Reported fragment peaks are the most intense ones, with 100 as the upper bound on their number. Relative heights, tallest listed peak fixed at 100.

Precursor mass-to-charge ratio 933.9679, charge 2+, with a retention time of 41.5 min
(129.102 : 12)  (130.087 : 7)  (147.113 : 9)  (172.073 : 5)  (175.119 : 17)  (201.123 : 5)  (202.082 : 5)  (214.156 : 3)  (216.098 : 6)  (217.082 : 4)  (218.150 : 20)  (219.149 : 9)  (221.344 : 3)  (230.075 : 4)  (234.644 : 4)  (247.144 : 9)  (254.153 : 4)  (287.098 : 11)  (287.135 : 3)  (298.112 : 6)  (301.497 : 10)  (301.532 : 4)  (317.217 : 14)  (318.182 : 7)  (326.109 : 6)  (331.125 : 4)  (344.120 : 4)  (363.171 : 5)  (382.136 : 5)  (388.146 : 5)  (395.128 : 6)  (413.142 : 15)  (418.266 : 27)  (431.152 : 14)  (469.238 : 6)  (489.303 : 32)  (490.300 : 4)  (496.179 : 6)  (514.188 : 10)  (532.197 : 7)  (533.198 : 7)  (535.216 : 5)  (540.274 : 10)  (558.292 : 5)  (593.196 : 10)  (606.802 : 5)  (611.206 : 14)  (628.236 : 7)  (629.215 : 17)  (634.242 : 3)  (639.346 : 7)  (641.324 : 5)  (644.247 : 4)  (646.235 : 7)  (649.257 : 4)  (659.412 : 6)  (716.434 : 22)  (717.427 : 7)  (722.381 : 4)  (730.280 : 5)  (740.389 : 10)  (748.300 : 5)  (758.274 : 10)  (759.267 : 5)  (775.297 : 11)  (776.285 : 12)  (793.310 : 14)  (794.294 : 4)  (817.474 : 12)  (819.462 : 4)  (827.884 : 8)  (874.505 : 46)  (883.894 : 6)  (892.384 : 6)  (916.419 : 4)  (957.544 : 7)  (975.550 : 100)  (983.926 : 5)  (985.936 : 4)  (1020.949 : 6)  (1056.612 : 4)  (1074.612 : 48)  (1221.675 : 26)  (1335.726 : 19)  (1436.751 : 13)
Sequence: SGGGGDTNFVTGTGGIATVAK
Match confidence: confident, 99%
Next best: -
Mods: none
Molecular formula: C78H127N23O30
Explained intensity: 70%
Backbone bonds with an ion: 15 of 20
Assigned peaks: y(1) = 147.113, y(2) = 218.150, y(3) = 317.217, y(4) = 418.266, y(5) = 489.303, y(7) = 659.412, y(8) = 716.434, y(9) = 817.474, y(10) = 874.505, y(11) = 975.550, y(12) = 1074.612, y(13) = 1221.675, y(14) = 1335.726, y(15) = 1436.751, b(3) = 202.082, b(6) = 431.152, b(7) = 532.197, b(8) = 646.235, b(9) = 793.310, b(10) = 892.384, y(1)-H2O = 129.102, y(1)-NH3 = 130.087, y(2)-NH3 = 201.123, y(11)-H2O = 957.544, y(12)-H2O = 1056.612, b(5)-H2O = 298.112, b(6)-H2O = 413.142, b(7)-H2O = 514.188, b(8)-H2O = 628.236, b(8)-NH3 = 629.215, b(9)-H2O = 775.297, b(9)-NH3 = 776.285, int GGG = 172.073, int TN = 216.098, int DT = 217.082, int FV-CO = 219.149, int GGD = 230.075, int FV = 247.144, int GGGD = 287.098, int DTN = 331.125, int GDTN = 388.146

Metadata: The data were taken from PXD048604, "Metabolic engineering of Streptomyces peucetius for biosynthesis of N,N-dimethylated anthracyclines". The sample derives from Streptomyces peucetius subsp. caesius. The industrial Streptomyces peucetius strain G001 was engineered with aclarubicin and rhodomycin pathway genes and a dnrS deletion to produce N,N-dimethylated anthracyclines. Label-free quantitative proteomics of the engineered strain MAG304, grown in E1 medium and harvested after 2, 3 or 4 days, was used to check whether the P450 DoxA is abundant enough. Digestion protease: trypsin. Measured on Q Exactive HF (HCD).